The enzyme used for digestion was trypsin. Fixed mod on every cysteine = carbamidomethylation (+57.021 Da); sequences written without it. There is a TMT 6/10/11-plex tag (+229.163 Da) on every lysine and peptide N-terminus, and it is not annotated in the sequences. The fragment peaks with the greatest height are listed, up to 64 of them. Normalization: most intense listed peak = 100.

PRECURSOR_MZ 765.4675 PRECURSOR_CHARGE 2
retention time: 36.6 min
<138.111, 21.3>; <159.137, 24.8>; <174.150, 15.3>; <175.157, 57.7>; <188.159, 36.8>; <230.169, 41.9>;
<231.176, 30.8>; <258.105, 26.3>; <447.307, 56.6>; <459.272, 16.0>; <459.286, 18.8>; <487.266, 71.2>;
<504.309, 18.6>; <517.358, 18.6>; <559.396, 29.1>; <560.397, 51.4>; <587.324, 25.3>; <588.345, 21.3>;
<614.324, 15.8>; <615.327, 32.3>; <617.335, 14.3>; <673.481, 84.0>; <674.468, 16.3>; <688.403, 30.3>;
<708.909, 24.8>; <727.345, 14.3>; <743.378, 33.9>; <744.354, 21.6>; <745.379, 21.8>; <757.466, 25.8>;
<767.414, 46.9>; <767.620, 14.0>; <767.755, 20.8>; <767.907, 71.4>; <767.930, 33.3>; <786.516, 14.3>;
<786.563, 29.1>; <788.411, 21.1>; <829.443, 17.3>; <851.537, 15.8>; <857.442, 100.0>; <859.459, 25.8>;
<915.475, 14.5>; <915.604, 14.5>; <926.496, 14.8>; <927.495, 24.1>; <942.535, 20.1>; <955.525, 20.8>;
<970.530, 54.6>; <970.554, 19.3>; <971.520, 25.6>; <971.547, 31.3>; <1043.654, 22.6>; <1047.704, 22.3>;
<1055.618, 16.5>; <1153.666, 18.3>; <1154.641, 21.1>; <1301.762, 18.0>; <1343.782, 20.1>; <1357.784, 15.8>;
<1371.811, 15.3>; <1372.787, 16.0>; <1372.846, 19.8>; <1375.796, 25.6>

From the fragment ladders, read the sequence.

Precursor neutral mass is 1528.920 Da (m/z 765.4675, charge state 2+).

From a start of water plus a proton (19.018), the y ions read from the C-terminal end:
y2 447.307: +428.289 = perhaps A + K(+229.16) (order unknown)
y3 560.397: +113.090 = L/I
y4 673.481: +113.084 = L/I
y5 786.563: +113.082 = L/I
y6 915.604: +129.041 = E
y7 1043.654: +128.050 = Q
From the final y ion to the full peptide (MH+): 486.27 = perhaps A + W, or E + Q, after taking off the terminal +229.16 (order unknown)

b ions, from the N-terminus, starting at a proton (1.007):
b2 487.266: +486.259 = perhaps C(+57.02) + P, or E + Q, after taking off the terminal +229.16 (order unknown)
b3 615.327: +128.061 = Q
b4 744.354: +129.027 = E
b5 857.442: +113.088 = L/I
b6 970.530: +113.088 = L/I
b8 1154.641: +184.111 = perhaps A + L/I (order unknown)
Whole peptide (MH+, less water) minus the last b ion: 357.28 = K(+229.16)

The complement of y 447.307 lies 71.01 from b 1154.641: A

From these steps alone: [486.259]QELLLAK. Read L as L or I.

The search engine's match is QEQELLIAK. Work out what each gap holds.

Gap 486.259 -> [+229.1629]-QE (486.264)
Total: 1528.923 Da calculated, 1528.920 Da from the precursor.

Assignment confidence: 0.99
Peak assignments: cleaved tag = 230.169, y2 = 447.307, a2 = 459.272, b2 = 487.266, y3 = 560.397, a3 = 587.324, b3 = 615.327, y4 = 673.481, b4-NH3 = 727.345, b4 = 744.354, y5 = 786.563, b5 = 857.442, y6 = 915.604, a6 = 942.535, b6 = 970.530, y7 = 1043.654, b8 = 1154.641